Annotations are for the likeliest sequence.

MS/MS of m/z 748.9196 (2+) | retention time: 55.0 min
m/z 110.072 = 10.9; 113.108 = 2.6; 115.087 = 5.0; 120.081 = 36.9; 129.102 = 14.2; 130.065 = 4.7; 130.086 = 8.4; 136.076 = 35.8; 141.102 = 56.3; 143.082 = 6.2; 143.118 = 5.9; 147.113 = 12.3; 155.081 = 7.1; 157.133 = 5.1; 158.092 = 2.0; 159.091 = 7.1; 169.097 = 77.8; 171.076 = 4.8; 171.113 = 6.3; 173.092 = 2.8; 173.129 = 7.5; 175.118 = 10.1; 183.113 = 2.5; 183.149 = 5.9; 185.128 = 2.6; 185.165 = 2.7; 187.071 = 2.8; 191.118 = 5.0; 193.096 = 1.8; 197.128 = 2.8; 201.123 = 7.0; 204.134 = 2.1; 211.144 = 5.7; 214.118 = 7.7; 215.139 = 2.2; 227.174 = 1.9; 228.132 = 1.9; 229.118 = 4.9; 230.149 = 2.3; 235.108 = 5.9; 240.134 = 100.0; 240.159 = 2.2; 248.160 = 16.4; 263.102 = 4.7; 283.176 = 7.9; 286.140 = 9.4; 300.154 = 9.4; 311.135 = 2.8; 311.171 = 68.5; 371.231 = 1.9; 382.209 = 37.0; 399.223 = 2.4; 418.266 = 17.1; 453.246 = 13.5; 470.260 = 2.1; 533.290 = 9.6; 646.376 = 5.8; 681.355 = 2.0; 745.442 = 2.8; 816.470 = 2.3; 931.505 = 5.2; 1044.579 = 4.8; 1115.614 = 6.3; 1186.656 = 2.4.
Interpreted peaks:
  147.113 y1
  248.160 y2
  418.266 y4
  533.290 y5
  646.376 y6
  745.442 y7
  931.505 y9
  1044.579 y10
  1115.614 y11
  1186.656 y12
  169.097 b2
  240.134 b3
  311.171 b4
  382.209 b5
  453.246 b6
  681.355 b8
  129.102 y1-H2O
  130.086 y1-NH3
  230.149 y2-H2O
  141.102 a2
  283.176 a4
  115.087 int AA-CO
  143.082 int AA
  143.118 int AV-CO
  157.133 int AI-CO
  171.113 int AV
  185.128 int AI
  187.071 int DA
  197.128 int IT-H2O
  201.123 int ID-CO
  214.118 int AAA
  215.139 int IT
  229.118 int ID
  286.140 int DAV
  300.154 int AID
  399.223 int IDAV
Candidates:
1) (+26.02)-AAAAAAIDAVIDGITK | 90%
Precursor mass error: +0.0 ppm | Share of listed intensity explained: 75% | Bond coverage: 13 of 15 | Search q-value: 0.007 | Neutral mass: 1495.825 Da

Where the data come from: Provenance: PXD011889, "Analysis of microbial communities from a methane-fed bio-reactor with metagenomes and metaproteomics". Microbial communities from a methane-fed bioreactor using selenate as the electron acceptor were studied to link community members to methane oxidation and selenate reduction. Metagenomes from biological replicates served as the protein database for metaproteomic detection of expressed proteins. Recorded for this sample: organism: bioreactor microbial community (Methylocystis, Pseudoxanthomonas, Meiothermus); treatment: methane with selenate as electron acceptor. The proteins were cleaved with trypsin. MS2 spectra: HCD, acquired on Q Exactive Plus.